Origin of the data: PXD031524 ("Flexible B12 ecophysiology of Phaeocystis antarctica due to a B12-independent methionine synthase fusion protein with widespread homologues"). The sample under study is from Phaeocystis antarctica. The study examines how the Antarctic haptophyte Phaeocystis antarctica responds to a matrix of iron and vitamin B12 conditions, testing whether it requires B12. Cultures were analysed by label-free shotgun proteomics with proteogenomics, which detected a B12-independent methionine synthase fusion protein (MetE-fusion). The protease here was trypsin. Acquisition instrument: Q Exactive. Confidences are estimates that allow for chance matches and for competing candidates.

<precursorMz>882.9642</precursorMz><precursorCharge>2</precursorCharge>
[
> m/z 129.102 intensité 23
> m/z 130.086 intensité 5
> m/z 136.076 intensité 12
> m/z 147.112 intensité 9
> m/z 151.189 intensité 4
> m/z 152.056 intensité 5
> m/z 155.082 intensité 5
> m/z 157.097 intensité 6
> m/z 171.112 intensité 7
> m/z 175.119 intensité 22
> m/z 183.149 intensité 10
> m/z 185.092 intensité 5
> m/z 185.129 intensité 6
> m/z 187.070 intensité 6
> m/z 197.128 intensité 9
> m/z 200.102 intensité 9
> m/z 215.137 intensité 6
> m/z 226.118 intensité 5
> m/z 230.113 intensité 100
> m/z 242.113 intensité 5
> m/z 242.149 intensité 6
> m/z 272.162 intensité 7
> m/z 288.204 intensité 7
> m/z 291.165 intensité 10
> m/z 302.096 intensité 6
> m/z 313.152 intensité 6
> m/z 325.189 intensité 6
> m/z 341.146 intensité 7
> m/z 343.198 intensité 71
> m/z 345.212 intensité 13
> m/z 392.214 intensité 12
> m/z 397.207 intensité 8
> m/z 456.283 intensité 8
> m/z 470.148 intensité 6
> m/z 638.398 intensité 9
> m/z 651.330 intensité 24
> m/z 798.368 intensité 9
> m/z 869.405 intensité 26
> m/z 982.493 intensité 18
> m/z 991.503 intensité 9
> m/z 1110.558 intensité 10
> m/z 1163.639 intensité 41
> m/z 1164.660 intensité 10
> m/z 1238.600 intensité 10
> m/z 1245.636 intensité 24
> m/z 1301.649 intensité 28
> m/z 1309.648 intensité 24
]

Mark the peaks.
129.10: y1-H2O, 130.09: y1-NH3, 147.11: y1, 185.13: LA internal, 200.10: AQ internal, 230.11: b2, 242.15: QL internal, 291.17: y3, 325.19: b3-H2O, 343.20: b3, 392.21: y4, 456.28: b4, 651.33: y7, 798.37: y8, 869.41: y9, 982.49: y10, 1110.56: y11, 1238.60: y12, 1309.65: y13

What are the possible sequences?
1. TQLLAQQLAM(ox)STATGSK (0.99)

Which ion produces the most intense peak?
At m/z 230.113: b2, corresponding to the first 2 residues (TQ), charge 1+.